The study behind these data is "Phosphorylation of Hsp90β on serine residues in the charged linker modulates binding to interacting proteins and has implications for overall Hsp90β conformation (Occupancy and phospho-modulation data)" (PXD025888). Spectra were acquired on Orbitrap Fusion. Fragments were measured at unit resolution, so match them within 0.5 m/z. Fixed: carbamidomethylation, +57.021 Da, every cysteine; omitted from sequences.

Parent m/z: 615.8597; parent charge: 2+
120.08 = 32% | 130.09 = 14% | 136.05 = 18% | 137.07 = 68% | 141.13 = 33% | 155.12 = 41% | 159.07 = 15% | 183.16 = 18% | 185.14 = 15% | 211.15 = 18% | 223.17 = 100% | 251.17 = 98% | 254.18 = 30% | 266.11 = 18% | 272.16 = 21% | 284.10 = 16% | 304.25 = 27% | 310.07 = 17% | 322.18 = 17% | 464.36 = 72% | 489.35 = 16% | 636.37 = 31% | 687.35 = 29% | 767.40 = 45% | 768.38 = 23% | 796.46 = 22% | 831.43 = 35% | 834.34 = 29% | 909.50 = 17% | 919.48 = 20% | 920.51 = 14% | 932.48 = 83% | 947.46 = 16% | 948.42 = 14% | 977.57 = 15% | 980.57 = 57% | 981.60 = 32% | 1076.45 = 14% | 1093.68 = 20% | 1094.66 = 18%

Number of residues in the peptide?
Peptide length = 11 residues.

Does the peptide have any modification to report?
Yes. What should be reported: a heavy SILAC label on K11.

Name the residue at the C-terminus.
That is lysine (K).

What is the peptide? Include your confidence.
HLAISNMPLVK[+8.0142]
Confidence in the match: near certain

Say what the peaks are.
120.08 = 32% ? | 130.09 = 14% ? | 136.05 = 18% ? | 137.07 = 68% y1-H2O+ | 141.13 = 33% ? | 155.12 = 41% y1+ | 159.07 = 15% ? | 183.16 = 18% ? | 185.14 = 15% ? | 211.15 = 18% ? | 223.17 = 100% a2+ | 251.17 = 98% b2+ | 254.18 = 30% y2+ | 266.11 = 18% ? | 272.16 = 21% ? | 284.10 = 16% ? | 304.25 = 27% b3-H2O+ | 310.07 = 17% ? | 322.18 = 17% b3+ | 464.36 = 72% y4+ | 489.35 = 16% b9++ | 636.37 = 31% b6+ | 687.35 = 29% ? | 767.40 = 45% b7+ | 768.38 = 23% b7+ isotope | 796.46 = 22% y7+ | 831.43 = 35% ? | 834.34 = 29% ? | 909.50 = 17% y8+ | 919.48 = 20% ? | 920.51 = 14% ? | 932.48 = 83% ? | 947.46 = 16% ? | 948.42 = 14% ? | 977.57 = 15% b9+ | 980.57 = 57% y9+ | 981.60 = 32% y9+ isotope | 1076.45 = 14% b10+ | 1093.68 = 20% y10+ | 1094.66 = 18% ?

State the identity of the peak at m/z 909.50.
At m/z 909.50: y8+, corresponding to the last 8 residues (ISNMPLVK), charge 1+.

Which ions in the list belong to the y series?
y1, y2, y4, y7, y8, y9 and y10.

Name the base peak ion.
The signal at m/z 223.17 is annotated a2+: the first 2 residues (HL), charge 1+, minus CO.

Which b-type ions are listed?
b2, b3, b6, b7, b9 and b10.